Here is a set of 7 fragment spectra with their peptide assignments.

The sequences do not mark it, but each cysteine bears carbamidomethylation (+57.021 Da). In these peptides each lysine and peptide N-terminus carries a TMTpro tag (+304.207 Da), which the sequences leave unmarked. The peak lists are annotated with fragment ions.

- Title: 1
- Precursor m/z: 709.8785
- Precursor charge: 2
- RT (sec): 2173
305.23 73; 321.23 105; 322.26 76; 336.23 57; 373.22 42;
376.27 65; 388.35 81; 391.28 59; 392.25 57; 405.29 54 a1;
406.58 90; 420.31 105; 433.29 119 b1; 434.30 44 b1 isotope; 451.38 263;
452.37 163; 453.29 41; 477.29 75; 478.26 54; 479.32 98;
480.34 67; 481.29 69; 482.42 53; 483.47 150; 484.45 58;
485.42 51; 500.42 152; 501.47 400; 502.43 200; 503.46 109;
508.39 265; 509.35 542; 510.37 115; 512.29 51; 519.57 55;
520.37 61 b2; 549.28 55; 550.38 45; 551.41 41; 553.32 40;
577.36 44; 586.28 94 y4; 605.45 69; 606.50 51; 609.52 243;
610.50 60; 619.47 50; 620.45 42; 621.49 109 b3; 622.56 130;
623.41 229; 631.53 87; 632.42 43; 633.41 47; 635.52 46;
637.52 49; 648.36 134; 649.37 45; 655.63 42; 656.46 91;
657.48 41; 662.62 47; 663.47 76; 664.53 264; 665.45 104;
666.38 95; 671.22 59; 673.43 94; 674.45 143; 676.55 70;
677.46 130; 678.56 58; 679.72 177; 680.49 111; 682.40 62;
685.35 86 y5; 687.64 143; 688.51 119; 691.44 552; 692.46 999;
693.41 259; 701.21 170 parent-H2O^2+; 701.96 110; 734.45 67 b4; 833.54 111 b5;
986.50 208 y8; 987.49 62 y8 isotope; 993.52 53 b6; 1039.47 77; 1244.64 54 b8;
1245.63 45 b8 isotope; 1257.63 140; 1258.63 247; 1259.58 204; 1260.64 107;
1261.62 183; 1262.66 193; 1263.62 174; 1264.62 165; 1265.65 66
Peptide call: QSTIVCHNR 90%
Matched intensity: 11%
Bond coverage: 7 of 8
Order not fixed by the main ion series: H7-N8

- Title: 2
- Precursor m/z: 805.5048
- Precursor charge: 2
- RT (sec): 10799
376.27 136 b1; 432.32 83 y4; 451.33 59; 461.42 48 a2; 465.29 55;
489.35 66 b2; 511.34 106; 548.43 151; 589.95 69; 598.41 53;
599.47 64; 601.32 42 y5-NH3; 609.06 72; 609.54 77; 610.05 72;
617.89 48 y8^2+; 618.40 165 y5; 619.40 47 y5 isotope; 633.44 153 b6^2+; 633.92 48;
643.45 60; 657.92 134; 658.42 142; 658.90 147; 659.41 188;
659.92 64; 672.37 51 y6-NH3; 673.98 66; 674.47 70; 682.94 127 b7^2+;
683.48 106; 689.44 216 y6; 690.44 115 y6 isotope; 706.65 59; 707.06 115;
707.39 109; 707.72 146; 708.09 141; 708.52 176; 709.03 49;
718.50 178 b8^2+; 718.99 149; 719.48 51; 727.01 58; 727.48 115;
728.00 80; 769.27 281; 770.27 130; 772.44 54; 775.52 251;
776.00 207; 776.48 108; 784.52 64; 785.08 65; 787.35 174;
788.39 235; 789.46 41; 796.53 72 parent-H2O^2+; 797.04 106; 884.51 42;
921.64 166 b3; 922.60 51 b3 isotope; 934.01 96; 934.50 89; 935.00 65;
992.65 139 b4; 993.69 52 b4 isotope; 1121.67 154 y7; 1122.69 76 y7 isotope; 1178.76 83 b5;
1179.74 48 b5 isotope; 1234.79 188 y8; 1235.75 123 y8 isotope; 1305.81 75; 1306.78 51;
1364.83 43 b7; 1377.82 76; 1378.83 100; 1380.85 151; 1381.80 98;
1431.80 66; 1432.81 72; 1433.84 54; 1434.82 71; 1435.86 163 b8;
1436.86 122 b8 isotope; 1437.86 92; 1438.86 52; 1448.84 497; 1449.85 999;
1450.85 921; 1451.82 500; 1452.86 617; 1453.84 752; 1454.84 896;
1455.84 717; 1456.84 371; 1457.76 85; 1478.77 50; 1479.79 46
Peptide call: ALKAWSVAR 90%
Matched intensity: 19%
Bond coverage: 8 of 8
Order not fixed by the main ion series: none

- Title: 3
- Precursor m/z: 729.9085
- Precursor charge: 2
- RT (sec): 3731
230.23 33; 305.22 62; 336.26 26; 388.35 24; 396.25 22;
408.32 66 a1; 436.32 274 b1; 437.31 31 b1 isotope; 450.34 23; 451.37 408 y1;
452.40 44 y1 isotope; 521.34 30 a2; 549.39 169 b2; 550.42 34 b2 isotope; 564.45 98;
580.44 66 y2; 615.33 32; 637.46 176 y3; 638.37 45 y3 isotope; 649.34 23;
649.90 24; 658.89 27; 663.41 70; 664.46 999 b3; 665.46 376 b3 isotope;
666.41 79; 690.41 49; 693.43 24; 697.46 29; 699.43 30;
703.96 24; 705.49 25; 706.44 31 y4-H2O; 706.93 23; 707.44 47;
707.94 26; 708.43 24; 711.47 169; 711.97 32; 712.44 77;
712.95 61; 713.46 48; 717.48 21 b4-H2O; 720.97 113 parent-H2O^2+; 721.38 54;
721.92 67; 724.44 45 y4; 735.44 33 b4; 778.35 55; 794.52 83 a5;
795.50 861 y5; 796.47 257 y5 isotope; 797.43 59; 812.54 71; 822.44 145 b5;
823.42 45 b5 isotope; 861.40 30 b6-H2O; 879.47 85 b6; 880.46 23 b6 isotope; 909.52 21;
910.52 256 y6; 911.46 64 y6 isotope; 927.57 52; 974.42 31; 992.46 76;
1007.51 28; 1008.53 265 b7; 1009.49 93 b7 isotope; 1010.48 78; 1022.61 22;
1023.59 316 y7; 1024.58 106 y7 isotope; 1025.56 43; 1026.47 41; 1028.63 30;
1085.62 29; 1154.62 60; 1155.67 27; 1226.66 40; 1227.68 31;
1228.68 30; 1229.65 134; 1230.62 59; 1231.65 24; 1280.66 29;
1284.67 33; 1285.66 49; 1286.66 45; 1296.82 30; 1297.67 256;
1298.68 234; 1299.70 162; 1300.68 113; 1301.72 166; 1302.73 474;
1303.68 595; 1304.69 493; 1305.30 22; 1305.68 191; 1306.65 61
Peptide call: MLDASGEK 99%
Matched intensity: 51%
Bond coverage: 7 of 7
Order not fixed by the main ion series: none

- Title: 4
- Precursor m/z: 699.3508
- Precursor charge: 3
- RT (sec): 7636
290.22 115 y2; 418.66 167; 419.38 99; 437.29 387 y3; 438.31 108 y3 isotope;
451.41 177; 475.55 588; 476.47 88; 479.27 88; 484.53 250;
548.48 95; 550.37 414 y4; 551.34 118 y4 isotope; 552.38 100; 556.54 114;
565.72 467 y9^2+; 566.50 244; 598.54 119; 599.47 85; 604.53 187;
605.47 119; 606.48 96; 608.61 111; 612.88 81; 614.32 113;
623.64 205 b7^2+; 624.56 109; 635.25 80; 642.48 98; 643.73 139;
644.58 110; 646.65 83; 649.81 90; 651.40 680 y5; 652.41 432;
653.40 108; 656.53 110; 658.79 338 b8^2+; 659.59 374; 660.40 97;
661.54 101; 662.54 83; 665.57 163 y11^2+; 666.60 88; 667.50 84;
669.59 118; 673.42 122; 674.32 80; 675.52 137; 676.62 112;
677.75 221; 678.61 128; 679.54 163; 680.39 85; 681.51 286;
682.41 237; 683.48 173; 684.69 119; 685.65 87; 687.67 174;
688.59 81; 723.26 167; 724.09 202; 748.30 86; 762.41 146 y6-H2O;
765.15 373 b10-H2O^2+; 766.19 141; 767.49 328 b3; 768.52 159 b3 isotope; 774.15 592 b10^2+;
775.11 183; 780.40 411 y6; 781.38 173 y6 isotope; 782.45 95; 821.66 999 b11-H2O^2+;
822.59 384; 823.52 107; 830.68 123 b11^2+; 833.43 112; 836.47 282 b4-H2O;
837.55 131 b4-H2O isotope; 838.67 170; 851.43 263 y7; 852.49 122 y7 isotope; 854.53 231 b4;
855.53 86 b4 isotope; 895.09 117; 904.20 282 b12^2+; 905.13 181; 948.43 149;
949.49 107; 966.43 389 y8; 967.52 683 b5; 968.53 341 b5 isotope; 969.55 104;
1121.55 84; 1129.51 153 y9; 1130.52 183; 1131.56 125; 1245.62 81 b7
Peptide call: WLYSLYDAETLM(+15.99)DR 99%
Matched intensity: 48%
Bond coverage: 10 of 13
Order not fixed by the main ion series: W1-Y3, D13-R14

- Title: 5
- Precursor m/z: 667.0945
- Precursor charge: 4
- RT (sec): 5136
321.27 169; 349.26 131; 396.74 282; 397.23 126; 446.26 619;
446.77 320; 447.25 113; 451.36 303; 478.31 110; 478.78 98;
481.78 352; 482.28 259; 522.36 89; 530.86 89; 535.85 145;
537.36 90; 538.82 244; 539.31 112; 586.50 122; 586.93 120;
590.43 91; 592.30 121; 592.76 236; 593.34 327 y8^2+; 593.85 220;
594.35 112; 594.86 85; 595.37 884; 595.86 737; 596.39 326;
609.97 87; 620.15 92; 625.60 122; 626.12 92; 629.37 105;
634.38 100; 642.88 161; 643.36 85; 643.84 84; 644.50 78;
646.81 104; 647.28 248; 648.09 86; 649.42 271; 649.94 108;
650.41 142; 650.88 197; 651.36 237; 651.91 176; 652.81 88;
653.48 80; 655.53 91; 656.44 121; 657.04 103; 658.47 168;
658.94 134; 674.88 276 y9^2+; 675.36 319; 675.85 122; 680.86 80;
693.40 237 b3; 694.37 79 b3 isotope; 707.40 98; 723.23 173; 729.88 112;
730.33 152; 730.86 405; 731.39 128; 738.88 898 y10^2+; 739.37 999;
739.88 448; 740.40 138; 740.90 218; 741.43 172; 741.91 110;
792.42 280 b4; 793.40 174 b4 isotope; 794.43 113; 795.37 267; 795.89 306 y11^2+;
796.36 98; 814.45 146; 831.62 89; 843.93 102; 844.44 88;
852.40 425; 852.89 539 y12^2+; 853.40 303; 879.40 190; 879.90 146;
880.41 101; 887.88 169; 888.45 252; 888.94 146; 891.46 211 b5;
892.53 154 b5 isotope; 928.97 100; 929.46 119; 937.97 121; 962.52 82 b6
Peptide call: MQEVVANLQYDDGSGM(+15.99)KR 99%
Matched intensity: 18%
Bond coverage: 8 of 17
Order not fixed by the main ion series: M1-E3, D11-R18

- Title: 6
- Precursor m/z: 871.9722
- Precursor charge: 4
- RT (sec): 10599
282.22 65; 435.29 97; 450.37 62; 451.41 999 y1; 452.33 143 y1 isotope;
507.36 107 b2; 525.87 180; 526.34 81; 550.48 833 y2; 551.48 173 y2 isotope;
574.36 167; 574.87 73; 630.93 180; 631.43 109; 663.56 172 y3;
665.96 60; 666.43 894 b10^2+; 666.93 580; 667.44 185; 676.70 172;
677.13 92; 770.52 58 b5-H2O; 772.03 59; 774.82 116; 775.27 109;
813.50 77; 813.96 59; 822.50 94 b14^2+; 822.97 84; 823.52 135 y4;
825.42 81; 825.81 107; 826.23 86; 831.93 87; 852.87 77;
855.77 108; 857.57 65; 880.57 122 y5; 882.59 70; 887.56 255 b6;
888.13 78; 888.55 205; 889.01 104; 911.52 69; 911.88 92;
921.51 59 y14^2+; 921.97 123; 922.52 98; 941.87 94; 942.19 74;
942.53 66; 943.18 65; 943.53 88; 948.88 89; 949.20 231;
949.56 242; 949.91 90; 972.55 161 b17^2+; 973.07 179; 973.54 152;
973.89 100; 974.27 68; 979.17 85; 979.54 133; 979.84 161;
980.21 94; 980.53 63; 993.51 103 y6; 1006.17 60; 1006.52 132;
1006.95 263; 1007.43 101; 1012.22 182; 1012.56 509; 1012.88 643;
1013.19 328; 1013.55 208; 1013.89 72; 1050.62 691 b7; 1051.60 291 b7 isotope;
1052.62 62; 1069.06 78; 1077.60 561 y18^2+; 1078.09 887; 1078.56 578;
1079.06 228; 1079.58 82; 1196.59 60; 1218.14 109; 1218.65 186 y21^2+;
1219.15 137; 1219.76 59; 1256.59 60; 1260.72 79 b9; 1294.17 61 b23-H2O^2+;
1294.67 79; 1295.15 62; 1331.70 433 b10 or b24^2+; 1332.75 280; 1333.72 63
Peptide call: TTPPSVYPLAPGSAAQTNSM(+15.99)VTLGCLVK 90%
Matched intensity: 37%
Bond coverage: 13 of 27
Order not fixed by the main ion series: T1-T2, P3-V6, P8-L9, P11-A14, A15-T17, N18-T22

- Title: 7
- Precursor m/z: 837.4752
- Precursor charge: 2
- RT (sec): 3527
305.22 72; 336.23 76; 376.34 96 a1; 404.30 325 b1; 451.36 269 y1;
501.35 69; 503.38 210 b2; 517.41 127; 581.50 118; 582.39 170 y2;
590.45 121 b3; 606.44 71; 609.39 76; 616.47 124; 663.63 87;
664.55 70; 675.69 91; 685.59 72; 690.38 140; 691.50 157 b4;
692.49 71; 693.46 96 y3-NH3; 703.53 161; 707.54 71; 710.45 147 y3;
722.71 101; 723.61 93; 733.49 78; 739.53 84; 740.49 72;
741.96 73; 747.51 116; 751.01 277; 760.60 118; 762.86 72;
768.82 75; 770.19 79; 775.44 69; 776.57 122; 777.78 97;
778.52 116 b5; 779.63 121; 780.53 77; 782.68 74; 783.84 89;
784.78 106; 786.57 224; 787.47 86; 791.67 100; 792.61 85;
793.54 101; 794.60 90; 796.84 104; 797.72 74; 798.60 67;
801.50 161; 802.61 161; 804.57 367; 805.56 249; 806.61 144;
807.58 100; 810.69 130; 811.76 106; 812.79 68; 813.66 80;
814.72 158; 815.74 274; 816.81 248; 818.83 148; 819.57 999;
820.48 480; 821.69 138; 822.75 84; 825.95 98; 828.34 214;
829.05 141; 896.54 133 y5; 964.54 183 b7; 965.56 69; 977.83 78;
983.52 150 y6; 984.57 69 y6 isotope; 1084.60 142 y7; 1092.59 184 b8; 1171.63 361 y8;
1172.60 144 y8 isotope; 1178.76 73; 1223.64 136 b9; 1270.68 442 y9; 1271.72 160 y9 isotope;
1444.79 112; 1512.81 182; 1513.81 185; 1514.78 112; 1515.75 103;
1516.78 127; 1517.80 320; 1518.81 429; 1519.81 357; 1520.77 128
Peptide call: VVSTSGEQMK 99%
Matched intensity: 25%
Bond coverage: 8 of 9
Order not fixed by the main ion series: G6-E7

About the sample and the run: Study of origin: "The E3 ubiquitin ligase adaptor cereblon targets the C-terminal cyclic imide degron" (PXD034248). The sample originates from Homo sapiens. The study asks whether C-terminal cyclic imides, formed by cyclization of glutamine or asparagine, act as degrons recognized by the thalidomide-binding domain of cereblon (CRBN). Proteomics covered immunoprecipitated proteins (TMT-labelled), a recombinant protein analysed by full scan, and ubiquitylation site identification. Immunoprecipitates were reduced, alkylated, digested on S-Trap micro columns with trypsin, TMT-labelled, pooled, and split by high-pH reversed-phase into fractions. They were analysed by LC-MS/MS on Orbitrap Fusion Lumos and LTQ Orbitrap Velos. Proteolysis: trypsin. Fragmentation: CID. Fragment m/z values are accurate only to about 0.5.